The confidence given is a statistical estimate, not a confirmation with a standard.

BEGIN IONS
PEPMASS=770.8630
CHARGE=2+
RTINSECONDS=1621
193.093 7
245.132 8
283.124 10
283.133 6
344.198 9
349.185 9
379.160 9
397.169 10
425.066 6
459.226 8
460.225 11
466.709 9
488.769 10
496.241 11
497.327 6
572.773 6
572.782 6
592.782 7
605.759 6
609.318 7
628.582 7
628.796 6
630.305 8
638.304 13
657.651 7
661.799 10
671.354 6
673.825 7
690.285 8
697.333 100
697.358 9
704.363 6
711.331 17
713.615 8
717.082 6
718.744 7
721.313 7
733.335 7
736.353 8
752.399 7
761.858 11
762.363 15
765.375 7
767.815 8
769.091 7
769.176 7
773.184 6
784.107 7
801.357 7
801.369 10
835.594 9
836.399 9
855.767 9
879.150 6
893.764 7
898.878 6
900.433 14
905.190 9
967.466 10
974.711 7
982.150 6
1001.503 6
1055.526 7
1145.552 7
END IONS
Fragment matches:
283.133: y2
397.169: y4
496.241: y5
609.318: y6
967.466: y9
697.333: y13^2+
245.132: b2
344.198: b3
459.226: b4
466.709: b8^2+
572.782: b10^2+
711.331: b13^2+
379.160: y4-18
592.782: b11-17^2+
761.858: prec-18^2+
762.363: prec-17^2+
Proposed sequence: FPVDDDDKIVGGYT, probability 0.99
Modifications: none
Elemental formula: C69H101N15O25
Explained intensity: 40%
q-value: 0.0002
Measured neutral mass: 1539.711 Da

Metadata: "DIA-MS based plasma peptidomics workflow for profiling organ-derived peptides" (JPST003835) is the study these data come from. organism=Mus musculus. The sample: material: pancreas; extract: endogenous peptide extract. The samples were not digested with a protease. The mass spectrometer was timsTOF HT.